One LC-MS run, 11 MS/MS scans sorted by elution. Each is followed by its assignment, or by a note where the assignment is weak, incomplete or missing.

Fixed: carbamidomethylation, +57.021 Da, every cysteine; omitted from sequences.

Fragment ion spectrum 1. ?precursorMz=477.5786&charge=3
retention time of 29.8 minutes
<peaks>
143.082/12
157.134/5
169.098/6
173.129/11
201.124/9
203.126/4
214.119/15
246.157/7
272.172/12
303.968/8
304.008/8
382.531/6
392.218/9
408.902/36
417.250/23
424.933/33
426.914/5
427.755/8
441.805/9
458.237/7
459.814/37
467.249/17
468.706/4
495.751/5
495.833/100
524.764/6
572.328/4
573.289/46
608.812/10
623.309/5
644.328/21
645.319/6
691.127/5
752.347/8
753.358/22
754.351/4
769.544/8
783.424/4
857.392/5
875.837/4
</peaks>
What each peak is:
143.082  b2
214.119  b3
272.172  y2
467.249  y7^2
524.764  y8^2
573.289  y9^2
608.812  y10^2
644.328  y11^2
754.351  b8-H2O
Interpretation: AAAAPDFQETRPR as its M+1 isotope
P(correct): 99%
Not ruled out: none close
Bonds covered: 6 of 12

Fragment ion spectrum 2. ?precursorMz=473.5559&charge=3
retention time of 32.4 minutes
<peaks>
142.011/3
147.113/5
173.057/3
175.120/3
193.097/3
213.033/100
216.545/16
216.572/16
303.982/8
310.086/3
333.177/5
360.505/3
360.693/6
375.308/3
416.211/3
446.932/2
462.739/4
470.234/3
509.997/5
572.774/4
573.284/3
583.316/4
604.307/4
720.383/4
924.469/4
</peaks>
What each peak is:
147.113  y1
173.057  b2
333.177  y3
360.693  y6^2
462.739  y8^2
470.234  y4
572.774  y10^2
583.316  y5
720.383  y6
924.469  y8
Interpretation: GDTGYGFHLHGEK as its M+1 isotope
P(correct): 99%
Not ruled out: none close
Bonds covered: 8 of 12

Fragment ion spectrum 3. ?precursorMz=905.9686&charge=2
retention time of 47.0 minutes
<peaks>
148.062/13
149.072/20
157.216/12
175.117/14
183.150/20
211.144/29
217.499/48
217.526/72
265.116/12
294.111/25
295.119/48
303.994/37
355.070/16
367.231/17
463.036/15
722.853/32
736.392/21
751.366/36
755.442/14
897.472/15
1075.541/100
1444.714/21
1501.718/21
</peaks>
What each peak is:
175.117  y1
183.150  a2
211.144  b2
367.231  b4
722.853  y15^2
736.392  b8
751.366  y16^2
897.472  prec-NH3^2
1075.541  y11
1444.714  y15
1501.718  y16
Interpretation: PLVGPGSQPASVDSSSAVR
P(correct): 90%
Not ruled out: none close
Error: +0.3 ppm
Bonds covered: 5 of 18

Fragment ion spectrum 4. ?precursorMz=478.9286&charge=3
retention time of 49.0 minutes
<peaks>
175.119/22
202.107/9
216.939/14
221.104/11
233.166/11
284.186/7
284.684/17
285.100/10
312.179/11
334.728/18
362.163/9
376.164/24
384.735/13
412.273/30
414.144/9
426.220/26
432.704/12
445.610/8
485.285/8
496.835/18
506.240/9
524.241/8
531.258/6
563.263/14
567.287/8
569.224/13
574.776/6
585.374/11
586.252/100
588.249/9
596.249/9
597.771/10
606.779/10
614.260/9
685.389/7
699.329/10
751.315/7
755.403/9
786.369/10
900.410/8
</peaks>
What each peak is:
175.119  y1
312.179  y2
426.220  y3
Interpretation: LHVMVESLVNHR as its M+1 isotope
P(correct): 30%
Not ruled out: none close

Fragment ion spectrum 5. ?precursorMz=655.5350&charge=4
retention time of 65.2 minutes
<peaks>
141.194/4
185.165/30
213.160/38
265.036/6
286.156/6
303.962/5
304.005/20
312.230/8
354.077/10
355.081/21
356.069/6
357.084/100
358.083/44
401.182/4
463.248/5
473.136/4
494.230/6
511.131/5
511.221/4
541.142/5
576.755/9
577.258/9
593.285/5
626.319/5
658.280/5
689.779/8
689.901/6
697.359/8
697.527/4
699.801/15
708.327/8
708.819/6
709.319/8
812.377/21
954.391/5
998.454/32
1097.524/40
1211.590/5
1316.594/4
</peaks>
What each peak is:
494.230  y4
576.755  b9^2
577.258  b9^2 iso1
658.280  b10^2
699.801  b11-H2O^2
708.327  y6
708.819  b11^2
709.319  b11^2 iso1
954.391  y8
Interpretation: NLQHHNYNMYTFTDMDVEM[Oxidation]AK as its M+1 isotope
P(correct): 90%
Not ruled out: none close
Bonds covered: 6 of 20

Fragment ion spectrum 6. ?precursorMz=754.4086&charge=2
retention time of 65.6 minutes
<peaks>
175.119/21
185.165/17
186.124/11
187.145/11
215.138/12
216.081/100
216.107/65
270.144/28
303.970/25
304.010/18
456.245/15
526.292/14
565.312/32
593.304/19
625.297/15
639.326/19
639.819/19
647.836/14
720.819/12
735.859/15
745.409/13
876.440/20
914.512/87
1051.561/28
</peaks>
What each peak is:
175.119  y1
185.165  a2
187.145  int. LT-CO
215.138  int. LT
456.245  b4
526.292  y8^2
565.312  a5
593.304  b5
639.326  y10-NH3^2
647.836  y10^2
876.440  b7
914.512  y7
1051.561  y8
Interpretation: LVQDHPWLLTER as its M+1 isotope
P(correct): 90%
Not ruled out: none close
Bonds covered: 5 of 11

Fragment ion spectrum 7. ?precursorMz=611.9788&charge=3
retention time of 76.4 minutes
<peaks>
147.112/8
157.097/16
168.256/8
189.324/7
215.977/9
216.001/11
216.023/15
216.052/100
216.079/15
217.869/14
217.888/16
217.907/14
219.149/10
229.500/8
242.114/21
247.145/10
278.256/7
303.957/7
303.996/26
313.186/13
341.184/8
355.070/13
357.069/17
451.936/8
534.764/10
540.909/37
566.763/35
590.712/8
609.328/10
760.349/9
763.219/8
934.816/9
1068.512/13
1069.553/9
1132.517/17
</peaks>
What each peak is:
147.112  y1
157.097  a2
242.114  b3
313.186  a4
341.184  b4
534.764  y11-CH4SO^2
566.763  y11^2
760.349  y7
1132.517  y11
Interpretation: SPGVVFLPGFASHM[Oxidation]GGQK as its M+2 isotope
P(correct): 80%
Not ruled out: none close

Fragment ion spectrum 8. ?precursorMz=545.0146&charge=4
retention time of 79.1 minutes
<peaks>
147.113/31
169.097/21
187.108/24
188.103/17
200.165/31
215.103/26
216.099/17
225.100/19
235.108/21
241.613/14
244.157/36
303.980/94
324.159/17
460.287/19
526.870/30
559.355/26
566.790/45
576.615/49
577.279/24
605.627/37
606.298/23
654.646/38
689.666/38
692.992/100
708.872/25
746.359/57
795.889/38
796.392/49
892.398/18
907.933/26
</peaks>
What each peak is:
147.113  y1
187.108  a2
188.103  int. QS-CO
215.103  b2
216.099  int. QS
225.100  int. SH
235.108  int. FS
566.790  y9^2
576.615  y14^3
605.627  y15^3
654.646  y16^3
692.992  y17^3
746.359  y12^2
795.889  y13^2
796.392  y13^2 iso1
907.933  y15^2
Interpretation: VDFSHVTEEWRDLQSAEK as its M+1 isotope
P(correct): 90%
Not ruled out: none close
Bonds covered: 8 of 17

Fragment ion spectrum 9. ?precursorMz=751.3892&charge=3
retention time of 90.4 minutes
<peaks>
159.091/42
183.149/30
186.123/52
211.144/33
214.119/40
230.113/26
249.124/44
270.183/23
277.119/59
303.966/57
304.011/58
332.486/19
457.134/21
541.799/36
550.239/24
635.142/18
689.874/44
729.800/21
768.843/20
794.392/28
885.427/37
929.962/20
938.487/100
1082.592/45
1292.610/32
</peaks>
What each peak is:
249.124  a2
277.119  b2
541.799  y10^2
929.962  y17-NH3^2
938.487  y17^2
1082.592  y10
Interpretation: EFVPPDLELEPSVSEVSHLK as its M+1 isotope
P(correct): 60%
Not ruled out: none close

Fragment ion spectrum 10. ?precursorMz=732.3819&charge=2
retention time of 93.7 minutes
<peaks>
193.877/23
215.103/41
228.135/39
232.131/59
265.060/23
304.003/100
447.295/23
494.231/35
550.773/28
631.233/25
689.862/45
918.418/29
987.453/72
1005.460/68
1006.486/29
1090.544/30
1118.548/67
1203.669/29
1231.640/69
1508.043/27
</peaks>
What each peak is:
215.103  y2-NH3
228.135  int. LN
232.131  y2
494.231  b8-H2O^2
550.773  b9-H2O^2
918.418  b7
987.453  b8-H2O
1005.460  b8
1118.548  b9
1231.640  b10
Interpretation: QRIDEFESILNV as its M+1 isotope
P(correct): 90%
Not ruled out: none close
Bonds covered: 4 of 11

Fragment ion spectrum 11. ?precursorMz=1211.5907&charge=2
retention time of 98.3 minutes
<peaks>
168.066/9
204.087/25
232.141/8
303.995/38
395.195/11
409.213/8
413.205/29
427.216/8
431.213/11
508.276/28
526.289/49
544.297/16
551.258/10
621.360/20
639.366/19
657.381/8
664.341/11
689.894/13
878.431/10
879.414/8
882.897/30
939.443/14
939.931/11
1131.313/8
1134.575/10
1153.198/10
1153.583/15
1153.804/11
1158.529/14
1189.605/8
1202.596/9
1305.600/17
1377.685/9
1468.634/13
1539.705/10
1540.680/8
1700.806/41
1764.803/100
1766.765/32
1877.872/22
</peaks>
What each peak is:
413.205  b4-H2O
431.213  b4
526.289  b5-H2O
544.297  b5
639.366  b6-H2O
657.381  b6
882.897  y16^2
939.443  y17^2
1158.529  y10
1305.600  y11
1468.634  y12
1539.705  y13
1764.803  y16
1877.872  y17
Interpretation: ETVTILPGAAYFSSDESFAM[Oxidation]IR as its M+1 isotope
P(correct): 90%
Not ruled out: none close
Bonds covered: 7 of 21

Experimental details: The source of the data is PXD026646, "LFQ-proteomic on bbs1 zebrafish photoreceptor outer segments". The biological material was derived from Danio rerio. Recorded for this sample: material: photoreceptor outer segments (retina); genotype: wild type sibling; time: adult, 5 months; extract: sucrose gradient enriched outer segments. Digestion: trypsin. Setup: Q Exactive HF, HCD.